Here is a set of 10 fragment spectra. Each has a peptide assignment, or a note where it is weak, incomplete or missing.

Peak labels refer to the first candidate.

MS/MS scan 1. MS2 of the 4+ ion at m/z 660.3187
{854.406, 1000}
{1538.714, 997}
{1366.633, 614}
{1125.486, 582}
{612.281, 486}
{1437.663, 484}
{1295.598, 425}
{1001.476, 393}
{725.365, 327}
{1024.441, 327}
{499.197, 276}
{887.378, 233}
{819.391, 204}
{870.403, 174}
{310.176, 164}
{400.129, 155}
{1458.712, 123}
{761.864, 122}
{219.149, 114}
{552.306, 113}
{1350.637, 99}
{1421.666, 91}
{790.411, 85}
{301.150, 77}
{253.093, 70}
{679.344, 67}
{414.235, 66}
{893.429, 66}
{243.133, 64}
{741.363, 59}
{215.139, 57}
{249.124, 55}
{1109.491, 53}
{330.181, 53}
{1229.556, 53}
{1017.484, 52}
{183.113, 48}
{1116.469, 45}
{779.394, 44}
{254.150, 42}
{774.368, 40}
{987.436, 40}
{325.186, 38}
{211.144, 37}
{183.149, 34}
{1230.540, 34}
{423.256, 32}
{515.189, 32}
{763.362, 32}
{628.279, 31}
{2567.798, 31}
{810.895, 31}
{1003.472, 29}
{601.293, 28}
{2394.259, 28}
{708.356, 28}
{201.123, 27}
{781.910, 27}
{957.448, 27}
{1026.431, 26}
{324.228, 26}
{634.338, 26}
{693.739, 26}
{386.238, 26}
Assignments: 310.176 = y2 +YK; 423.256 = y3 +L; 552.306 = y4 +E; 887.378 = y7 +GM[+31.9898]D; 1024.441 = y8 +H; 1125.486 = y9 +T; 1295.598 = y11 +GI; 1366.633 = y12 +A; 1437.663 = y13 +A; 1538.714 = y14 +T; 819.391 = y15^2+ +V; 957.448 = y17^2+ +EF; 253.093 = b2 +DH; 400.129 = b3 +M[+15.9949]; 499.197 = b4 +V; 612.281 = b5 +L; 725.365 = b6 +L; 854.406 = b7 +E; 1001.476 = b8 +F; 601.293 = b10^2+ +VT; 790.411 = b7-64; 183.113 = internal VT-18; 201.123 = internal VT; 215.139 = internal IT; 243.133 = internal LE; 301.150 = internal TAAG
Best hit: DHM[+15.9949]VLLEFVTAAGITHGM[+31.9898]DELYK
Estimated confidence: 85%
Other contenders: nothing close

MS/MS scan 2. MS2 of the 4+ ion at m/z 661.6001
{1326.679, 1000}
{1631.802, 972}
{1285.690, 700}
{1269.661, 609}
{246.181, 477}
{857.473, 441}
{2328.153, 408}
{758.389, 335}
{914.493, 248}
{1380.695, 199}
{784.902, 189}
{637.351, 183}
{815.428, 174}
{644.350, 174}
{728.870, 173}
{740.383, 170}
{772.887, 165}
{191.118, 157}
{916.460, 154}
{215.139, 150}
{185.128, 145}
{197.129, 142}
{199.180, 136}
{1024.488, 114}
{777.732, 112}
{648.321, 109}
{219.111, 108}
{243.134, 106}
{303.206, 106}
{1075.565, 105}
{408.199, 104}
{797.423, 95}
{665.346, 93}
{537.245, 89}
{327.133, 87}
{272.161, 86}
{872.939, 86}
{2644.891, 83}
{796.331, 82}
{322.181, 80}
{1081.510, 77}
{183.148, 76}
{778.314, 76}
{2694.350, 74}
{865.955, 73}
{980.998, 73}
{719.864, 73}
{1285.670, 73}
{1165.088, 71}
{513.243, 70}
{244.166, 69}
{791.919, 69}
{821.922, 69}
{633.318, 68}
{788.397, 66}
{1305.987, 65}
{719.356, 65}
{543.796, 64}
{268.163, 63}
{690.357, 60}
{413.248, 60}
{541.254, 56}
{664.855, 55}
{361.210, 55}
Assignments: 246.181 = y2 +VK; 361.210 = y3 +D; 637.351 = y5 +YL; 1269.661 = y11; 791.919 = y14^2+ +AIE; 413.248 = b3 +[+57.0215]-KVQ; 815.428 = b7; 914.493 = b8 +V; 1380.695 = y12-18; 268.163 = b2-17; 797.423 = b7-18; 784.902 = b14-17^2+
Best hit: [+57.0215]-KVQLSDSVFAIEPNNHAVYLDVK
Estimated confidence: 30%
Other contenders: nothing close

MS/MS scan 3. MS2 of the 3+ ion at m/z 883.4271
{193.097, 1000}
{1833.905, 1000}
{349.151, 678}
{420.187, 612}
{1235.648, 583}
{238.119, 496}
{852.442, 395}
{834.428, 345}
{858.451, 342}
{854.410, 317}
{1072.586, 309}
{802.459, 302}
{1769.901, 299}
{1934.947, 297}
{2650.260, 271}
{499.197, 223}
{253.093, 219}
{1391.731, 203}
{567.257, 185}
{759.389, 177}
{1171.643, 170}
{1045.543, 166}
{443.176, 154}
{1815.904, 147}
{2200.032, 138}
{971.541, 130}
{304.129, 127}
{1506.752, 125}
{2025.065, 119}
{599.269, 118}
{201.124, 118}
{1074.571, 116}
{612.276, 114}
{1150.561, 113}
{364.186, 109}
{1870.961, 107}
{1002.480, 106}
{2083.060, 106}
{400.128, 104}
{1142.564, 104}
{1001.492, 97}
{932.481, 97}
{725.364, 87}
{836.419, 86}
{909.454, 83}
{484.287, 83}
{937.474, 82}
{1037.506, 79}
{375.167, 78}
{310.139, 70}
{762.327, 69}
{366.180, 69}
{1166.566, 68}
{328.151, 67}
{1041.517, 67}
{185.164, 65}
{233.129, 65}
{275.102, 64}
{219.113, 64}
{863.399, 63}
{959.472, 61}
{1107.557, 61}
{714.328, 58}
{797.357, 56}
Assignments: 484.287 = y4; 759.389 = y6 +M[+15.9949]Q; 858.451 = y7 +V; 971.541 = y8 +I; 1072.586 = y9 +T; 1235.648 = y10 +Y; 1391.731 = y12 +GV; 1506.752 = y13 +D; 1833.905 = y16 +PTE; 1934.947 = y17 +T; 1041.517 = y18^2+ +F; 1150.561 = y20^2+ +AF; 349.151 = b2 +[+57.0215]-YQ; 420.187 = b3 +A; 567.257 = b4 +F; 714.328 = b5 +F; 1171.643 = y10-64; 1769.901 = y16-64; 1815.904 = y16-18; 1870.961 = y17-64; 959.472 = y17-17^2+; 797.357 = b6-18; 193.097 = a1; 201.124 = internal TV; 219.113 = internal AF; 310.139 = internal PTE-18; 328.151 = internal PTE; 364.186 = internal VYT; 366.180 = internal AFF; 375.167 = internal VM[+15.9949]Q; 443.176 = internal PTED; 599.269 = internal PTEDGV
Best hit: [+57.0215]-YQAFFTPTEDGVYTIVM[+15.9949]QHTVK
Estimated confidence: 75%
Other contenders: nothing close

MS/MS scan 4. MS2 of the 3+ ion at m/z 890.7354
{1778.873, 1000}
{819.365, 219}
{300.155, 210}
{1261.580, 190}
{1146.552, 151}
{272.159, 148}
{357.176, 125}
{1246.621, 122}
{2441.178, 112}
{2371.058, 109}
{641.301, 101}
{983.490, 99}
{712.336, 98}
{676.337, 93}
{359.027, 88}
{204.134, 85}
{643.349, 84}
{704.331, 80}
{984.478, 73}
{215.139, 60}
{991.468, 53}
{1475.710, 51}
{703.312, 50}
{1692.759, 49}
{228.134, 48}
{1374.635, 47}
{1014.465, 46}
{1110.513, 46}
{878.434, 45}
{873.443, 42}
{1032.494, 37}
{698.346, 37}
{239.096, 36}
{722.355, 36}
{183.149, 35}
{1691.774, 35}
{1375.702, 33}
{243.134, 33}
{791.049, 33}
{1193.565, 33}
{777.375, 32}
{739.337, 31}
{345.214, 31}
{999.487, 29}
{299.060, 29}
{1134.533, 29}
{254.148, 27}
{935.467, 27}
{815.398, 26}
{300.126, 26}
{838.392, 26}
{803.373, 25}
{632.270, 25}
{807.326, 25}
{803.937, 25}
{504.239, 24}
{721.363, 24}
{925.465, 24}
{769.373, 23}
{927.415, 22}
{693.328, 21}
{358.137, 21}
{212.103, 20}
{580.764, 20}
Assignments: 204.134 = y2 +GK; 504.239 = y5 +NAD; 641.301 = y6 +H; 712.336 = y7 +A; 983.490 = y10 +GTI; 1146.552 = y11 +Y; 1261.580 = y12 +D; 1475.710 = y14 +TI; 1691.774 = y16 +SE; 2371.058 = y23; 300.155 = b2 +[+57.0215]-IE; 357.176 = b3 +G; 632.270 = b6 +AGM[+15.9949]; 703.312 = b7 +A; 272.159 = a2; 358.137 = internal NADG
Best hit: [+57.0215]-IEGAGM[+15.9949]AFESETIDYGTIAHNADGK
Estimated confidence: 45%
Other contenders: IE[+57.0215]GAGM[+15.9949]AFESETIDYGTIAHNADGK (25%)

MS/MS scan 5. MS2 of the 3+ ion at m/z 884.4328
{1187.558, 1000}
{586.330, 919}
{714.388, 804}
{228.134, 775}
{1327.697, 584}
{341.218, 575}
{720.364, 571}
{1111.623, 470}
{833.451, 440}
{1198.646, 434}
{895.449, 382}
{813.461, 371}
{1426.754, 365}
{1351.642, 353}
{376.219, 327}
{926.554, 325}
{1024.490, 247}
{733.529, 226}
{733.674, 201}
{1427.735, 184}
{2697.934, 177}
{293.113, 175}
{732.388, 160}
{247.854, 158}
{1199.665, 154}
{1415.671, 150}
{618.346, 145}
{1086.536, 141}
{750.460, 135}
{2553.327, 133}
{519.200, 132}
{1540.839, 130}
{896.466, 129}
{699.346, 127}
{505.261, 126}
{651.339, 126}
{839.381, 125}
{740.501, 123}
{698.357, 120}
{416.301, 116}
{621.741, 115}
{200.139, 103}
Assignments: 376.219 = y3 +TQK; 505.261 = y4 +E; 618.346 = y5 +L; 732.388 = y6 +N; 895.449 = y7 +Y; 1024.490 = y8 +E; 1187.558 = y9 +Y; 1415.671 = y11 +DI; 720.364 = b7; 833.451 = b8 +I; 1351.642 = b13
Best hit: [+57.0215]-KAGTAYAISTNTDIYEYNLETQK
Estimated confidence: 20%
Other contenders: K[+57.0215]AGTAYAISTNTDIYEYNLETQK (10%)

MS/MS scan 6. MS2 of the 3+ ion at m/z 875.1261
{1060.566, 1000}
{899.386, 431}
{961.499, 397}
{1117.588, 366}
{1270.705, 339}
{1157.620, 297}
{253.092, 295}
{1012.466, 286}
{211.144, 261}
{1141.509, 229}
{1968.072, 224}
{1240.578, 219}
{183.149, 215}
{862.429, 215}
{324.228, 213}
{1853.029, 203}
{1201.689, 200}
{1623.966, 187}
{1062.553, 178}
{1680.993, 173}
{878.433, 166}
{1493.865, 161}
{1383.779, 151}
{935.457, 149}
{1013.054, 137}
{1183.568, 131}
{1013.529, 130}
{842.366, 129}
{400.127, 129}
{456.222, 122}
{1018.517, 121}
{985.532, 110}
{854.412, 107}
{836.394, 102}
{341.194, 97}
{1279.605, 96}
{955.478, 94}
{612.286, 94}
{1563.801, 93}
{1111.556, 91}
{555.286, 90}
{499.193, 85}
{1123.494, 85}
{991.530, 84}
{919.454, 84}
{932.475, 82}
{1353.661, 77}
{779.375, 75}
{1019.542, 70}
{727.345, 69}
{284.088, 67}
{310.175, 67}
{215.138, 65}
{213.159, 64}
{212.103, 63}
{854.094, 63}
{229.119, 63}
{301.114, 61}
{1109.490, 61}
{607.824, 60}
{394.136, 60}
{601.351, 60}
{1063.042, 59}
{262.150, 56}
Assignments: 1157.620 = y10; 1270.705 = y11 +L; 1383.779 = y12 +I; 1240.578 = b10; 1353.661 = b11 +I; 1111.556 = b19^2+; 612.286 = b10-17^2+
Best hit: FMETVAQ[+0.9840]FERILNDSGLIRLNR
Estimated confidence: 15%
Other contenders: FMETVAQFER[+0.9840]ILNDSGLIRLNR (5%); FMETVAQFERILNDSGLIRLNR with an M+1 precursor (5%)

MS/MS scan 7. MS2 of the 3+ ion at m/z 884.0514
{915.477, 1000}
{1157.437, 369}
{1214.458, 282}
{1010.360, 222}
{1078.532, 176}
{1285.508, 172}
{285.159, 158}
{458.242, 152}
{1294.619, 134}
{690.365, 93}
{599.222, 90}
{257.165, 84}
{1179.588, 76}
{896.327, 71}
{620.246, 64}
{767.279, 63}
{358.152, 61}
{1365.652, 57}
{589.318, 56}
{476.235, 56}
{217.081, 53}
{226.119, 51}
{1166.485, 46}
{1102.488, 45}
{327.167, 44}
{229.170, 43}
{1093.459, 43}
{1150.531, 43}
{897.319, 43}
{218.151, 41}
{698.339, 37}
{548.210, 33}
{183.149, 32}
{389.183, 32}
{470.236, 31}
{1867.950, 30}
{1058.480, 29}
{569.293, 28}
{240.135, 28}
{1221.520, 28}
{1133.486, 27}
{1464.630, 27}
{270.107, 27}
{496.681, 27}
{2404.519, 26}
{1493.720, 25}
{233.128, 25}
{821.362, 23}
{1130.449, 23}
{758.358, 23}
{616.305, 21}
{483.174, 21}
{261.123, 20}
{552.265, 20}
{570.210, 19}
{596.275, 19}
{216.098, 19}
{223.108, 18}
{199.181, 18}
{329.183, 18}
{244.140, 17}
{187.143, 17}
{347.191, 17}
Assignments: 218.151 = y2 +AK; 347.191 = y3 +E; 476.235 = y4 +E; 589.318 = y5 +L; 690.365 = y6 +T; 915.477 = y8 +PQ; 458.242 = y8^2+; 1078.532 = y9 +Y; 1179.588 = y10 +T; 1294.619 = y11 +D; 1365.652 = y12 +A; 1493.720 = y14 +GA; 358.152 = b2 +[+57.0215]-HY; 620.246 = b4 +FD; 767.279 = b5 +M[+15.9949]; 896.327 = b6 +E; 1010.360 = b7 +N; 1157.437 = b8 +F; 1214.458 = b9 +G; 1285.508 = b10 +A; 329.183 = y3-18; 496.681 = b7-18^2+; 570.210 = b8-18^2+; 599.222 = b9-17^2+; 217.081 = internal DT; 226.119 = internal PQ; 233.128 = internal YP-28; 261.123 = internal YP; 327.167 = internal PQT; 389.183 = internal YPQ; 569.293 = internal PQTLE; 698.339 = internal PQTLEE
Best hit: [+57.0215]-HYFDM[+15.9949]ENFGAADTYPQTLEEAK
Estimated confidence: 45%
Other contenders: H[+57.0215]YFDM[+15.9949]ENFGAADTYPQTLEEAK (25%)

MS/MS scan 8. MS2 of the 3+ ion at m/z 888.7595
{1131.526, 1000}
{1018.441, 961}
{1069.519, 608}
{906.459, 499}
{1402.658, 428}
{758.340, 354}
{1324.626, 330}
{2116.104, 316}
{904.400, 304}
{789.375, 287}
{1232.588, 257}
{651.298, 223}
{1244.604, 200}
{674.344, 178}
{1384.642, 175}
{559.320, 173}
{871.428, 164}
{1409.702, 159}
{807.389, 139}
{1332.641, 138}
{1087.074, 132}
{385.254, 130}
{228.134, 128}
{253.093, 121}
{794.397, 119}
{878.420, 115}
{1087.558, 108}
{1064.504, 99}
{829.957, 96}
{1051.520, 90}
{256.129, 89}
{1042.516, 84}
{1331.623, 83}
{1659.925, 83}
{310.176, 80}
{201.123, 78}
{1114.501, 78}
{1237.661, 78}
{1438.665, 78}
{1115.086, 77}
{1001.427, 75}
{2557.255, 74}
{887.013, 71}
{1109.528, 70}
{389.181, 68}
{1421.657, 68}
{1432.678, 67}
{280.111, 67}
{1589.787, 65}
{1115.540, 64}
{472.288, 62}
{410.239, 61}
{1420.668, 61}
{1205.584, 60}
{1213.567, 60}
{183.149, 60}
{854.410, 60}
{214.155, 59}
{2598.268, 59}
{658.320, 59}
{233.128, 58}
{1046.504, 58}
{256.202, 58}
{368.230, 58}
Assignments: 385.254 = y3 +PLR; 472.288 = y4 +S; 559.320 = y5 +S; 674.344 = y6 +D; 789.375 = y7 +D; 904.400 = y8 +D; 1018.441 = y9 +N; 1131.526 = y10 +L; 1244.604 = y11 +I; 1331.623 = y12 +S; 1432.678 = y13 +T; 807.389 = b7; 906.459 = b8 +V; 1069.519 = b9 +Y; 1232.588 = b10 +Y; 1420.668 = b12 +TS; 368.230 = y3-17; 228.134 = y4-17^2+; 1001.427 = y9-17; 1114.501 = y10-17; 1051.520 = b9-18; 658.320 = b11-18^2+; 1402.658 = b12-18; 1332.641 = parent^2+; 201.123 = internal TV
Best hit: KIGDEYTVYYTSILNDDDSSPLR
Estimated confidence: 99%
Other contenders: nothing close

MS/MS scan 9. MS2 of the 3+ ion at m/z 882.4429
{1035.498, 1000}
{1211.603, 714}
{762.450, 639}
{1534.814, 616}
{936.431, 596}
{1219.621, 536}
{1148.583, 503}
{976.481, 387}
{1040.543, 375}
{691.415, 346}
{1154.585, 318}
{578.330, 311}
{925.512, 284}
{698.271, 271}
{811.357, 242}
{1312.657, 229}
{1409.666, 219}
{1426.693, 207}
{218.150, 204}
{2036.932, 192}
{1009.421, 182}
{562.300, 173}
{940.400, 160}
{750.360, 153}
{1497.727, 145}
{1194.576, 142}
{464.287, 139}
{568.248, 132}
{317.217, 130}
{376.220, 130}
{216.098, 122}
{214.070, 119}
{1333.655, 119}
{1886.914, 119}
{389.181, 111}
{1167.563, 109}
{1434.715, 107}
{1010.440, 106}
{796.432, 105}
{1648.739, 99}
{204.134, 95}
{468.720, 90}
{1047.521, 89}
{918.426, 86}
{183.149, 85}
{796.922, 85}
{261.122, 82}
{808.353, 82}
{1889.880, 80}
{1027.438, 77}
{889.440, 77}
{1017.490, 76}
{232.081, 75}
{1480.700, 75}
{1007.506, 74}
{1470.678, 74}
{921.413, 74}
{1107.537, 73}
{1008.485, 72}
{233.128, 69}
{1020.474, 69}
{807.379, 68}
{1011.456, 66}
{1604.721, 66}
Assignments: 218.150 = y2 +AK; 317.217 = y3 +V; 464.287 = y4 +F; 578.330 = y5 +N; 691.415 = y6 +L; 762.450 = y7 +A; 925.512 = y8 +Y; 1040.543 = y9 +D; 1154.585 = y10 +N; 1211.603 = y11 +G; 1312.657 = y12 +T; 1426.693 = y13 +N; 1497.727 = y14 +A; 807.379 = b6; 936.431 = b7 +E; 468.720 = b7^2+; 1035.498 = b8 +V; 1148.583 = b9 +L; 1219.621 = b10 +A; 1333.655 = b11 +N; 1434.715 = b12 +T; 1194.576 = y11-17; 1409.666 = y13-17; 1480.700 = y14-17; 918.426 = b7-18; 1017.490 = b8-18; 1007.506 = a8; 216.098 = internal NT
Best hit: [+57.0215]-KVYTEEEVLANTGNDYALNFVAK
Estimated confidence: 25%
Other contenders: KVYTEEE[+57.0215]VLANTGNDYALNFVAK (25%); KVYTEE[+57.0215]EVLANTGNDYALNFVAK (10%); KVYTE[+57.0215]EEVLANTGNDYALNFVAK (10%)

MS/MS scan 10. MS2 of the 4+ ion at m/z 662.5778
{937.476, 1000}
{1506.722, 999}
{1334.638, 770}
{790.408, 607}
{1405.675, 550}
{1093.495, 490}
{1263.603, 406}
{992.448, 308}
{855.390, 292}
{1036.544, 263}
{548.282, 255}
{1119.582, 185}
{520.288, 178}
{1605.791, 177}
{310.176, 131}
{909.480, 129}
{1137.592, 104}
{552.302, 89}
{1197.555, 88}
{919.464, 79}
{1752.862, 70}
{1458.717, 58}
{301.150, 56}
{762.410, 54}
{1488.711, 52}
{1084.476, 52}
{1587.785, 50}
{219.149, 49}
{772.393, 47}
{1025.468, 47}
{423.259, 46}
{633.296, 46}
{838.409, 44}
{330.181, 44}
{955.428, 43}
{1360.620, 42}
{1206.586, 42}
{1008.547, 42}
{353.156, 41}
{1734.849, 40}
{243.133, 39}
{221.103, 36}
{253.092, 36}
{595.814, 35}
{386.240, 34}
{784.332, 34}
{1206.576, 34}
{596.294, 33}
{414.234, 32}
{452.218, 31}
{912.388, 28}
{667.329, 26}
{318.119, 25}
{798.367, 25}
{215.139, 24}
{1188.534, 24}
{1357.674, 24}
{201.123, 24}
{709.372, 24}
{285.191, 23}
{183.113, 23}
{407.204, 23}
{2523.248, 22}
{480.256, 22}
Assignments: no assignments
Best hit: no reliable match

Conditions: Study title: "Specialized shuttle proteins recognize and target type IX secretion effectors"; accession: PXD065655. The analysed material came from Flavobacterium johnsoniae. Cells cross-linked with DSSO, lysed in DDM, anti-GFP agarose pull-down, short SDS-PAGE stacking, in-gel trypsin digest; nanoLC C18 50 cm, Q Exactive Plus, data-dependent top-10 HCD, label-free quantification. Protein digestion was performed with trypsin. Recorded on Q Exactive Plus. The software merged each recognised isotope cluster into one peak at charge 1.